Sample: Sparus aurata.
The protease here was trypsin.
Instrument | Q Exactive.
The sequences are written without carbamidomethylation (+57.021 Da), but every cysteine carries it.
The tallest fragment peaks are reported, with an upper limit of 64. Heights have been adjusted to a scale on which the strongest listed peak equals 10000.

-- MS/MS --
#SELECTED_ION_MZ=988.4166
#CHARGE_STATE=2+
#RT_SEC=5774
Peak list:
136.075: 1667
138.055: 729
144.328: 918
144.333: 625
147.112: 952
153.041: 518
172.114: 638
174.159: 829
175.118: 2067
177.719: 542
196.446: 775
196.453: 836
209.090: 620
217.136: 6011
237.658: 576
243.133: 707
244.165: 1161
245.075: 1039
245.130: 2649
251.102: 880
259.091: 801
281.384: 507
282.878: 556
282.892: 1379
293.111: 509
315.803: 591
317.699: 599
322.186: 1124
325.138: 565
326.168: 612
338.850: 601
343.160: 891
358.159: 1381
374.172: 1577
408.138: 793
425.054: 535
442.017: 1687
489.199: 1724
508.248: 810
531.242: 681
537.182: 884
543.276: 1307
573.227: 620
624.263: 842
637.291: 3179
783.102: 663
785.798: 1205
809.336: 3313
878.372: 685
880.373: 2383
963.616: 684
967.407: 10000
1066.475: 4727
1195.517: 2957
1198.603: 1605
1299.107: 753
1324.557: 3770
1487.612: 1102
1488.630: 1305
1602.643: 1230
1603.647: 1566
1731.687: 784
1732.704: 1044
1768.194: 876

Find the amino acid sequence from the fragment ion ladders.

From precursor m/z 988.4166 and charge 2+, the neutral mass comes to 1974.819 Da.

The y ladder begins at 19.018 (water plus a proton) and is read from the C-terminus:
y1 175.118: +156.100 = R
y2 322.186: +147.068 = F
y(n) 508.248: +186.062 = a gap (could be W, or A + D, or E + G, in either order)
y(n) 637.291: +129.043 = E
y(n) 809.336: +172.045 = a gap (could be D + G, in either order)
y(n) 880.373: +71.037 = A
y(n) 967.407: +87.034 = S
y(n) 1066.475: +99.068 = V
y(n) 1195.517: +129.042 = E
y(n) 1324.557: +129.040 = E
y(n) 1487.612: +163.055 = Y
y(n) 1602.643: +115.031 = D
y(n) 1731.687: +129.044 = E
Remaining mass between the last y ion and MH+: 244.14 = a gap (could be F + P, or L/I + M, in either order)

Starting from a proton (1.007), the b series reads from the N-terminus:
b2 245.130: +244.123 = a gap (could be F + P, or L/I + M, in either order)
b3 374.172: +129.042 = E
b4 489.199: +115.027 = D

Combined: (244.123 Da)EDYEEVSA(172.045 Da)E(186.062 Da)FR. These steps give only the mass of each gap.

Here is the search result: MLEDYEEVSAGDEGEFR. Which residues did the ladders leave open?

ML accounts for the 244.123 gap (calc. 244.125).
GD accounts for the 172.045 gap (calc. 172.048).
GE accounts for the 186.062 gap (calc. 186.064).
Peptide mass: 1974.815 Da (calculated).

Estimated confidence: firm, 99%
Fragment annotation: 136.075 -> imm(Y), 175.118 -> y1, 217.136 -> a2, 243.133 -> LE internal, 245.075 -> ED internal, 245.130 -> b2, 259.091 -> EE internal, 293.111 -> YE internal, 322.186 -> y2, 358.159 -> LED internal, 374.172 -> b3, 408.138 -> EDY internal, 489.199 -> b4, 508.248 -> y4, 537.182 -> EDYE internal, 637.291 -> y5, 809.336 -> y7, 880.373 -> y8, 967.407 -> y9, 1066.475 -> y10, 1195.517 -> y11, 1324.557 -> y12, 1487.612 -> y13, 1602.643 -> y14, 1603.647 -> y14+i, 1731.687 -> y15, 1732.704 -> y15+i